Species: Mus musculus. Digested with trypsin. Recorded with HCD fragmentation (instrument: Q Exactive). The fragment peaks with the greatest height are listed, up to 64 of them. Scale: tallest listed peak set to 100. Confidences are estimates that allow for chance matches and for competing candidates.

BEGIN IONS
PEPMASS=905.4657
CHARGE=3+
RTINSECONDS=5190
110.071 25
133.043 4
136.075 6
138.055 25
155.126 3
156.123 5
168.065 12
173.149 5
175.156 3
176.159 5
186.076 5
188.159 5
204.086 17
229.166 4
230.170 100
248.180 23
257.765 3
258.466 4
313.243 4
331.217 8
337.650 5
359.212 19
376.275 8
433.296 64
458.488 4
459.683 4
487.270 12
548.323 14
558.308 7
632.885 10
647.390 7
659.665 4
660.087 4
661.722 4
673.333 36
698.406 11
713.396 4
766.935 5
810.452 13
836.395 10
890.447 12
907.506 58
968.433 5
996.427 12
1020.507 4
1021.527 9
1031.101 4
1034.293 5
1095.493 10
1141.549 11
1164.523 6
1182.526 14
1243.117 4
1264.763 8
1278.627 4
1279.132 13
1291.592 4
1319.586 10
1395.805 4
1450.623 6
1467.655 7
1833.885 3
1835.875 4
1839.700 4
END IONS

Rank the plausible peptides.
[+229.1629]-EQADYC[+57.0215]VSHMK[+229.1629]PYVDGK[+229.1629]
How sure: 99%

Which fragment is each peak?
y1+ 376.275
y2+ 433.296
y3+ 548.323
y4+ 647.390
y5+ 810.452
y6+ 907.506
y7+ 1264.763
y7++ 632.885
y8+ 1395.805
y8++ 698.406
y9++ 766.935
y13++ 1021.527
b1+ 359.212
b2+ 487.270
b3+ 558.308
b4+ 673.333
b5+ 836.395
b6+ 996.427
b7+ 1095.493
b8+ 1182.526
b9+ 1319.586
b10+ 1450.623
b15++ 1141.549
b8-H2O+ 1164.523
a1+ 331.217
a6+ 968.433
a9+ 1291.592
SHMK[+229.1629] internal 713.396
H immonium 110.071
C(cam) immonium 133.043
Y immonium 136.075
tag ion 230.170